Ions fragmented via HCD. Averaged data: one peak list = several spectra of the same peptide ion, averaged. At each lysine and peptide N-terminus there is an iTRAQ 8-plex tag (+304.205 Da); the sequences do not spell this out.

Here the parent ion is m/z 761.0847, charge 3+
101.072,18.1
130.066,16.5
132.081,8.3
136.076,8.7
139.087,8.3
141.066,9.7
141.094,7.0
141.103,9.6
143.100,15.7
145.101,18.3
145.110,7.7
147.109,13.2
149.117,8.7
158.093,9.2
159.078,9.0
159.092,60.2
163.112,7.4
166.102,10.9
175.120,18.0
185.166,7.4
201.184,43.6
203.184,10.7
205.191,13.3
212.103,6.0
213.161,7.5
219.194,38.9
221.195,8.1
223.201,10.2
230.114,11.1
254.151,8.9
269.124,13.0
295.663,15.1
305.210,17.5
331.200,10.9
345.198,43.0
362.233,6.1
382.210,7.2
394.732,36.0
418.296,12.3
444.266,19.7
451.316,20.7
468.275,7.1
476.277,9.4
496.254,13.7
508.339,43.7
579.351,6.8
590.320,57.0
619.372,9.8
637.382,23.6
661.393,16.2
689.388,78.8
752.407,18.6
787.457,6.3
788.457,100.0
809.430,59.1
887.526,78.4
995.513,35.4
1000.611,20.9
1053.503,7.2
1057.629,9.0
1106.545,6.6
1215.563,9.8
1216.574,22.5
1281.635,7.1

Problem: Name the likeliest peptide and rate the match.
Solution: GNNVVVLGTQWGDEGK (0.99)

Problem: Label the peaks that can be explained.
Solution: 101.072 = immonium Q; 141.066 = GT-H2O internal; 159.078 = GT internal; 159.092 = immonium W; 185.166 = VL-CO internal; 212.103 = TQ-H2O internal; 213.161 = VL internal; 230.114 = TQ internal; 305.210 = cleaved tag; 362.233 = b1; 451.316 = y1; 476.277 = b2; 508.339 = y2; 590.320 = b3; 619.372 = y3-H2O; 637.382 = y3; 661.393 = a4; 689.388 = b4; 752.407 = y4; 788.457 = b5; 809.430 = y5; 887.526 = b6; 995.513 = y6; 1000.611 = b7; 1057.629 = b8; 1106.545 = y7-NH3; 1281.635 = y9

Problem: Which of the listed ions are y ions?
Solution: y1, y2, y3, y4, y5, y6 and y9.

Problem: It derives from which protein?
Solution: Adenylosuccinate synthetase (purA, P0A7D4), residues 2 to 17.

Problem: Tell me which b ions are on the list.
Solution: b1, b2, b3, b4, b5, b6, b7 and b8.

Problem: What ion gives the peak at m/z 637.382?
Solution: m/z: 637.382 | Ion: y3 | Description: the last 3 residues (EGK), charge 1+